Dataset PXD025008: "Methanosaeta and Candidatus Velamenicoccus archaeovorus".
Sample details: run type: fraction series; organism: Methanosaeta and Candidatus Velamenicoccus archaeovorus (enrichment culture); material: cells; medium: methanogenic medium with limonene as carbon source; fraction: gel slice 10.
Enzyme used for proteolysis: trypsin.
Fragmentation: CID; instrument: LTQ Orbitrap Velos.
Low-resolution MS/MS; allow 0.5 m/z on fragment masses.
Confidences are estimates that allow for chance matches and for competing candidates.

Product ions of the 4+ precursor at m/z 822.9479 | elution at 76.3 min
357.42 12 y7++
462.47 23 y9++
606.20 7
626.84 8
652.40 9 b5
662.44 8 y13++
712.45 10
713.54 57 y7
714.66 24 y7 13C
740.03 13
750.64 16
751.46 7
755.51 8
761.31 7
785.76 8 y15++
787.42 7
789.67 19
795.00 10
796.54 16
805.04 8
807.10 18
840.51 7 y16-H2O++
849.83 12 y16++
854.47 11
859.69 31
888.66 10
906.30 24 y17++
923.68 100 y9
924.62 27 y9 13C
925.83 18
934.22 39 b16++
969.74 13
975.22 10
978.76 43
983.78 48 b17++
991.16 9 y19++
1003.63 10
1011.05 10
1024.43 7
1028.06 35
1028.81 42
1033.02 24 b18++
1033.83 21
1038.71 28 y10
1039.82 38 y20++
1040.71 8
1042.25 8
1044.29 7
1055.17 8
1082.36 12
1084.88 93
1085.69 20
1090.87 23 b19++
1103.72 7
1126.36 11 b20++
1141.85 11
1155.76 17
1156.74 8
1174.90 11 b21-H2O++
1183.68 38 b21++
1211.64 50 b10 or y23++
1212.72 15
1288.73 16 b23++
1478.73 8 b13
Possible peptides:
  YVYILTNTNEPGILQFVVDADPLPAIITAK, 0.90
Formula: C154H242N34O45
Monoisotopic mass: 3287.7693 Da
Precursor error: -2.1 ppm
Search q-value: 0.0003
Measured neutral mass: 3287.762 Da